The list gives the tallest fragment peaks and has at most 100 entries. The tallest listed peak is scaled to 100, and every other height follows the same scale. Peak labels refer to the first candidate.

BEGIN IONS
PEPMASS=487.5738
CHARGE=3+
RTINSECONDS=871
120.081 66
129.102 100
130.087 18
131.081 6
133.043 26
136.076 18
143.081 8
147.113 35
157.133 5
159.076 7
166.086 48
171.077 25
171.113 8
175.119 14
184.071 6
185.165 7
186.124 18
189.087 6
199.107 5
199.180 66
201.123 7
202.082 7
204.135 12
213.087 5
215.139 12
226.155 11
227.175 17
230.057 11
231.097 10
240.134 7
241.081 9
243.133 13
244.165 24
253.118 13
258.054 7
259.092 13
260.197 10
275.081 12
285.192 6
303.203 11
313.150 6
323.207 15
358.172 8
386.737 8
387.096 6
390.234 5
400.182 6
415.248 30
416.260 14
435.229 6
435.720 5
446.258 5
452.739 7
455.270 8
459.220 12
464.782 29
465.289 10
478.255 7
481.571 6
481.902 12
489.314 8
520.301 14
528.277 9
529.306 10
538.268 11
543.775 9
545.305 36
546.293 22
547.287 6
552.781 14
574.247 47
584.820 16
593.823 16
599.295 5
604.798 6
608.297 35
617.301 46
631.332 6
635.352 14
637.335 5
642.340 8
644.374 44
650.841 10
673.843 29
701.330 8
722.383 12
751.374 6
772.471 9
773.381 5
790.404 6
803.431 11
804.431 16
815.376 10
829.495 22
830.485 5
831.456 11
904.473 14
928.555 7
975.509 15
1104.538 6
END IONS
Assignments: 175.12 y1 +R | 416.26 y3 +QL | 545.31 y4 +E | 644.37 y5 +V | 772.47 y6 +K | 386.74 y6^2 | 829.50 y7 +G | 415.25 y7^2 | 928.56 y8 +V | 464.78 y8^2 | 529.31 y9^2 +E | 593.82 y10^2 +E | 650.84 y11^2 +N | 275.08 b2 +C[Carbamidomethyl]N | 528.28 y4-NH3 | 520.30 y9-H2O^2 | 584.82 y10-H2O^2 | 642.34 y11-NH3^2 | 258.05 b2-NH3 | 387.10 b3-NH3 | 133.04 a1 | 481.57 precursor-H2O^3 | 481.90 precursor-NH3^3 | 285.19 VGK internal
Top candidate: C[Carbamidomethyl]NEEVGKVEQLR [0.90]
Chemical formula: C59H101N19O22S | Monoisotopic mass: 1459.7089 Da | Intensity explained: 25% | Observed mass: 1459.700 Da | Order not fixed by the main ion series: Q10-L11

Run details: The digestion used trypsin. MS2 fragmentation method: HCD.